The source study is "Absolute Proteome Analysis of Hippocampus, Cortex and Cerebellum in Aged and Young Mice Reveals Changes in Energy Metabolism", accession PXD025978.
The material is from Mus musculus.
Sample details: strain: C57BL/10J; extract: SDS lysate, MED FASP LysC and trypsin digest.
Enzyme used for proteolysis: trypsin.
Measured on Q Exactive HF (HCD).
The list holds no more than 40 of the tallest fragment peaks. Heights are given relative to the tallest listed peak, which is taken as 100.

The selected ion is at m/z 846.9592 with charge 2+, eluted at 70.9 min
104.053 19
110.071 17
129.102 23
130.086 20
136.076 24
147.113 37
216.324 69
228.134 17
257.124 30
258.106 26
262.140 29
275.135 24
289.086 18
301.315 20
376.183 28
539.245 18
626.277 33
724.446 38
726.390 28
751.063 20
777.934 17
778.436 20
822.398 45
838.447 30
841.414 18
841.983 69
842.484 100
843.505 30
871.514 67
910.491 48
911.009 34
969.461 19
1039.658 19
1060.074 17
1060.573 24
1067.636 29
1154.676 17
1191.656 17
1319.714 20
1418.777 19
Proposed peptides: {"RLNQVIFPVSYNDK": "99%"}
Modifications: none | Theoretical neutral mass: 1691.8995 Da | Precursor mass error: +2.6 ppm | Explained intensity: 38% | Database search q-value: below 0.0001 | Protein's organism: Mus musculus | Precursor neutral mass: 1691.904 Da
Interpreted peaks:
147.113 → y1+
262.140 → y2+
376.183 → y3+
539.245 → y4+
626.277 → y5+
822.398 → y7+
969.461 → y8+
724.446 → b6+
871.514 → b7+
1067.636 → b9+
1154.676 → b10+
129.102 → y1-H2O+
130.086 → y1-NH3+
838.447 → p-NH3++
136.076 → immonium Y